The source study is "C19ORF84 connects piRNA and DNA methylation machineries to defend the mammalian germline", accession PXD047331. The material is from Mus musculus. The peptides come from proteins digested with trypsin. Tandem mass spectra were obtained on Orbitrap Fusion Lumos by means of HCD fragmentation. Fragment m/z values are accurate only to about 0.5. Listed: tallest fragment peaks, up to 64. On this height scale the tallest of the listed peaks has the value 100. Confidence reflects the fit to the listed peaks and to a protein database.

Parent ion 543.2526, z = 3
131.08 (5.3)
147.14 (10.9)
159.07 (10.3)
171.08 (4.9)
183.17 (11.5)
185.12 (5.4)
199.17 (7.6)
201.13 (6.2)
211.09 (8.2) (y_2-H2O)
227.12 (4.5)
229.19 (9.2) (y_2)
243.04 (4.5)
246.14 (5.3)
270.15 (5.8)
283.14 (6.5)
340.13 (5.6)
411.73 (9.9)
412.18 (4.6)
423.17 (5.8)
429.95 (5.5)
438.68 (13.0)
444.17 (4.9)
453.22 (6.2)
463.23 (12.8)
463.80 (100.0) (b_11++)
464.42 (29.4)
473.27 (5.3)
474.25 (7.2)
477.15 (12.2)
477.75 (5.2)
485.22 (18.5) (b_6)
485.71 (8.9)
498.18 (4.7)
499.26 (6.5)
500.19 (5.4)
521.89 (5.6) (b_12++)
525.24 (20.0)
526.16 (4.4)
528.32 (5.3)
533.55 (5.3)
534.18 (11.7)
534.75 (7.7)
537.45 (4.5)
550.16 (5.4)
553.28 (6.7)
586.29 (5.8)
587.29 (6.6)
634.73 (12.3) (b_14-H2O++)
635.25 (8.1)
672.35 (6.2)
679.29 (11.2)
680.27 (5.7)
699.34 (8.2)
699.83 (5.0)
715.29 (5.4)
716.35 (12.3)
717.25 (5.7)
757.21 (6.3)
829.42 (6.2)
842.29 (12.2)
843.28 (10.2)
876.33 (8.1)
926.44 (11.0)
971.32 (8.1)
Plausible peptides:
  AGAGEVNGDVGDEDLLP | weak, 60%
  PELWSDNFMDFVK | very weak, 5%
The evidence is split between these peptides.
Observed mass: 1626.736 Da